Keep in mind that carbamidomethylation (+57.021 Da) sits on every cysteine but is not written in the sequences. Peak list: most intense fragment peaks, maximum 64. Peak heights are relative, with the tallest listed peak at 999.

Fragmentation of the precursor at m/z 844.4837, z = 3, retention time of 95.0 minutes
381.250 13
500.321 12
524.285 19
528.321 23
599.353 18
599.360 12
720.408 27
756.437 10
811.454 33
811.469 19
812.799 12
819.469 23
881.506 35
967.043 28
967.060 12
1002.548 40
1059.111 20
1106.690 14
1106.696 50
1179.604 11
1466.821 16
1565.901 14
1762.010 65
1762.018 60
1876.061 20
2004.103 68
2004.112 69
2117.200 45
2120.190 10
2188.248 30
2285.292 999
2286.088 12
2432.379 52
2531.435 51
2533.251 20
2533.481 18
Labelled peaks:
1106.696: y10
1466.821: y14
1565.901: y15 +V
1762.010: y17 +PV
881.506: y17^2
1876.061: y18 +N
967.043: y19^2 +G
2004.112: y20 +A
1002.548: y20^2
2117.200: y21 +L
1059.111: y21^2
2188.248: y22 +A
2285.292: y23 +P
2432.379: y24 +F
811.454: y24^3
528.321: b5
599.353: b6 +A
500.321: a5
2531.435: prec
524.285: int PALAGN
Best hit: VFPALAGNPVVTGSDPTSLVHIVLK (prob. 0.90)
PTMs: none
Precursor error: +5.3 ppm
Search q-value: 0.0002
Neutral mass: 2530.429 Da

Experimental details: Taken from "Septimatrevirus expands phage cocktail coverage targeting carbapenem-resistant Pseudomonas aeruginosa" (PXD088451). The peptides come from proteins digested with trypsin. Acquired on timsTOF HT.